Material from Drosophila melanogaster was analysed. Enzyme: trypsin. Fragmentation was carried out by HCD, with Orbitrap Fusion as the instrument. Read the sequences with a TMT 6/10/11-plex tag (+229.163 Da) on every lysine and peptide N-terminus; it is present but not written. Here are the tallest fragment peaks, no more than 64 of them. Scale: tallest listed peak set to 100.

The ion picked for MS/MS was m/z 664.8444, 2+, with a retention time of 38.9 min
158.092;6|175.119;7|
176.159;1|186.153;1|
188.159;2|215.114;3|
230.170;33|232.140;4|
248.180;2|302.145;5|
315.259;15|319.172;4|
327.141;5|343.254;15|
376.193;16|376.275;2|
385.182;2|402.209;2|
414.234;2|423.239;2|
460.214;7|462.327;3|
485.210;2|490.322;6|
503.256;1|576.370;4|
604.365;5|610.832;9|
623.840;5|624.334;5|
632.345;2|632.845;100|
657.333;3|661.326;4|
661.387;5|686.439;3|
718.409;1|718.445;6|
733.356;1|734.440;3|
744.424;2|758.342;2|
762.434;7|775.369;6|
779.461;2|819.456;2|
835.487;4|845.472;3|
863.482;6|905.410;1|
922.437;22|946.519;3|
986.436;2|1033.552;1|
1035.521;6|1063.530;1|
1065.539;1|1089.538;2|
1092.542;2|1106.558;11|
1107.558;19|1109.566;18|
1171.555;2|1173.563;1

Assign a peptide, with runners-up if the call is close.
  IFNGTTM[Oxidation]SGR (high, 99%)

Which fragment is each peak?
m/z 158.092: y1-NH3
m/z 175.119: y1
m/z 215.114: y2-NH3
m/z 230.170: cleaved tag
m/z 232.140: y2
m/z 302.145: y3-NH3
m/z 315.259: a1
m/z 319.172: y3
m/z 343.254: b1
m/z 402.209: y4-CH4SO
m/z 462.327: a2
m/z 485.210: y9-NH3^2
m/z 490.322: b2
m/z 503.256: y5-CH4SO
m/z 576.370: a3
m/z 604.365: b3
m/z 632.845: precursor-CH4SO^2
m/z 661.326: y7-CH4SO
m/z 661.387: b4
m/z 734.440: a5
m/z 744.424: b5-H2O
m/z 762.434: b5
m/z 775.369: y8-CH4SO
m/z 835.487: a6
m/z 845.472: b6-H2O
m/z 863.482: b6
m/z 922.437: y9-CH4SO
m/z 946.519: b7-CH4SO
m/z 986.436: y9
m/z 1033.552: b8-CH4SO